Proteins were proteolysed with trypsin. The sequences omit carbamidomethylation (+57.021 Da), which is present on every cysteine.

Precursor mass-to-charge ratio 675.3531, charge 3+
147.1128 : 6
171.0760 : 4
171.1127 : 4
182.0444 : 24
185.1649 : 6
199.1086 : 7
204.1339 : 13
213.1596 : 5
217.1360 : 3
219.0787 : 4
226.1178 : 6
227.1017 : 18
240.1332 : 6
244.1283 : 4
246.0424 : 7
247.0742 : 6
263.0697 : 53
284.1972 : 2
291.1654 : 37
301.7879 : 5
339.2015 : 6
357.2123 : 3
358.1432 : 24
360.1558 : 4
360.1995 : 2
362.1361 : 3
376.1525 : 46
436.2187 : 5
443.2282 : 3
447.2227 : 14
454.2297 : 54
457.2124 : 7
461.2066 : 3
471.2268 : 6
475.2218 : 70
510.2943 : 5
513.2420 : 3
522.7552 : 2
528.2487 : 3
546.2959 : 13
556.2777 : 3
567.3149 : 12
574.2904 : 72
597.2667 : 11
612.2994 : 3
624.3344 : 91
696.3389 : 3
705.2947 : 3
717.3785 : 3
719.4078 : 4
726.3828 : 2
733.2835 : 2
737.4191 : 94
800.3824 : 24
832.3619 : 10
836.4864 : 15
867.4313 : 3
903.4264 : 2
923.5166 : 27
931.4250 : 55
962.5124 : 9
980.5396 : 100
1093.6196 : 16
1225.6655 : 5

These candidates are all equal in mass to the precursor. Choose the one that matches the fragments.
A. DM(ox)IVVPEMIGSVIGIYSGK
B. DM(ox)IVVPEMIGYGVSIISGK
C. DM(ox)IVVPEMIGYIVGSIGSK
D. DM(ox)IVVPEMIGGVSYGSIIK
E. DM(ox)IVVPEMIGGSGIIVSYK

A
Matching b and y ions: 17 for A, 12 for B, 11 for C, 10 for D and 11 for E.

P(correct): 99%
Fragment ions: 147.1128 y1 +K, 204.1339 y2 +G, 291.1654 y3 +S, 454.2297 y4 +Y, 567.3149 y5 +I, 624.3344 y6 +G, 737.4191 y7 +I, 836.4864 y8 +V, 923.5166 y9 +S, 980.5396 y10 +G, 1093.6196 y11 +I, 263.0697 b2 +DM(ox), 376.1525 b3 +I, 475.2218 b4 +V, 574.2904 b5 +V, 800.3824 b7 +PE, 931.4250 b8 +M, 436.2187 y4-H2O, 719.4078 y7-H2O, 358.1432 b3-H2O, 457.2124 b4-H2O, 510.2943 b5-CH4SO, 556.2777 b5-H2O, 867.4313 b8-CH4SO, 546.2959 a5, 903.4264 a8, 171.1127 IG internal, 185.1649 IV-CO internal, 199.1086 PE-CO internal, 213.1596 IV internal, 226.1178 GSV-H2O internal, 227.1017 PE internal, 244.1283 GSV internal, 284.1972 IGI internal, 357.2123 IGSV internal, 471.2268 PEMI internal, 528.2487 PEMIG internal